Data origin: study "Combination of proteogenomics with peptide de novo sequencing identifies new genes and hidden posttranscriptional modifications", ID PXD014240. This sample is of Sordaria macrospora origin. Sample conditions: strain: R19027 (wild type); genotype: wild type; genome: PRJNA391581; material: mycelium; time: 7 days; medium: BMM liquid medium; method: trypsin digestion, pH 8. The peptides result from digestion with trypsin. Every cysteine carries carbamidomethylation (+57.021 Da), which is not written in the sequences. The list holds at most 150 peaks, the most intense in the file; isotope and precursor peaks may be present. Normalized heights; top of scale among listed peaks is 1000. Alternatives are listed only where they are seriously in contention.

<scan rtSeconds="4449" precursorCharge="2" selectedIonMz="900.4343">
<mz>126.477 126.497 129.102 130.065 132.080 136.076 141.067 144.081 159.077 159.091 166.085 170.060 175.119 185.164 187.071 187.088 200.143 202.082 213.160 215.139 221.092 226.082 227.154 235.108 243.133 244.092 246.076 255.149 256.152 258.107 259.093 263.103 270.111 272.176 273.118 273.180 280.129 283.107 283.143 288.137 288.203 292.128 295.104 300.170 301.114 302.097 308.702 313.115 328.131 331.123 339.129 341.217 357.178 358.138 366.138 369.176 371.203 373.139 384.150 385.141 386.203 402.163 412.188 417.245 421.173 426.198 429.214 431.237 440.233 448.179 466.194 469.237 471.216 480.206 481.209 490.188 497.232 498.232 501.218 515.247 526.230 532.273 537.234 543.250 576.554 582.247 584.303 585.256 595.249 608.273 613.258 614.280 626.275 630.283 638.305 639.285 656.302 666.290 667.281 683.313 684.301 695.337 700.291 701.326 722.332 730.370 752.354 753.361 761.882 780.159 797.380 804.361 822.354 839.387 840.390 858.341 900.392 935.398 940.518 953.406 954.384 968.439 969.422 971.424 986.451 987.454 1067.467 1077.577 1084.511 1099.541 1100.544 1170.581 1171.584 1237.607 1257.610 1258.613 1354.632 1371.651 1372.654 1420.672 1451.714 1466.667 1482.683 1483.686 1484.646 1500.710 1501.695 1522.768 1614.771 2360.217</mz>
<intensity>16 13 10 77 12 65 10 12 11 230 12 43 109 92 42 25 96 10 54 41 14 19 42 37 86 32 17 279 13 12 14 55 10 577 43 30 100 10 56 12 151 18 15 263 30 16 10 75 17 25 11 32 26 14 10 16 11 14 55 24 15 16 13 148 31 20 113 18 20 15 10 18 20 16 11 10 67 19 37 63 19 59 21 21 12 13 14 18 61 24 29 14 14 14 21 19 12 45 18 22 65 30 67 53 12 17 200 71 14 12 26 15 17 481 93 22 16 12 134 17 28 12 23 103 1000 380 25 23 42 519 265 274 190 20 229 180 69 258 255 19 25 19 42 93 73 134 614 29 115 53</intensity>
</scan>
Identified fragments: 175.119 is y1; 288.203 is y2; 417.245 is y3; 532.273 is y4; 695.337 is y5; 752.354 is y6; 839.387 is y7; 986.451 is y8; 1099.541 is y9; 1170.581 is y10; 1257.610 is y11; 1371.651 is y12; 1500.710 is y13; 300.170 is b2; 429.214 is b3; 543.250 is b4; 630.283 is b5; 701.326 is b6; 515.247 is y4-NH3; 822.354 is y7-NH3; 968.439 is y8-H2O; 969.422 is y8-NH3; 1354.632 is y12-NH3; 1482.683 is y13-H2O; 1483.686 is y13-NH3; 526.230 is b4-NH3; 613.258 is b5-NH3; 683.313 is b6-H2O; 684.301 is b6-NH3; 797.380 is b7-NH3; 272.176 is a2; 141.067 is internal SA-H2O; 159.077 is internal SA; 202.082 is internal NS; 215.139 is internal LE-CO; 221.092 is internal GY; 226.082 is internal EN-H2O; 235.108 is internal FS; 243.133 is internal LE; 244.092 is internal EN; 273.118 is internal NSA; 292.128 is internal FSG; 313.115 is internal ENS-H2O; 331.123 is internal ENS; 357.178 is internal LEN; 386.203 is internal NSAI; 402.163 is internal ENSA; 136.076 is immonium Y; 159.091 is immonium W; 273.180 is a2 13C; 753.361 is y6 13C; 840.390 is y7 13C; 987.454 is y8 13C; 1100.544 is y9 13C; 1171.584 is y10 13C; 1258.613 is y11 13C; 1372.654 is y12 13C
Top hit: WLENSAIFSGYDEIR
Estimated probability: 0.99
Other contenders: none close
PTMs: none
Formula: C82H118N20O26
Mass error: +0.8 ppm
Explained intensity: 67%
Cleavages seen: 13 of 14
Species: Sordaria macrospora
Order not fixed by the main ion series: W1-L2
Probably co-isolated: IVQPGDNIELVATLCHPIAVEAGQR, 3+, precursor 900.81. Ions: 213.160 is b2; 341.217 is b3; 431.237 is y4; 940.518 is y9; 1077.577 is y10; 1237.607 is y11; 2360.217 is y22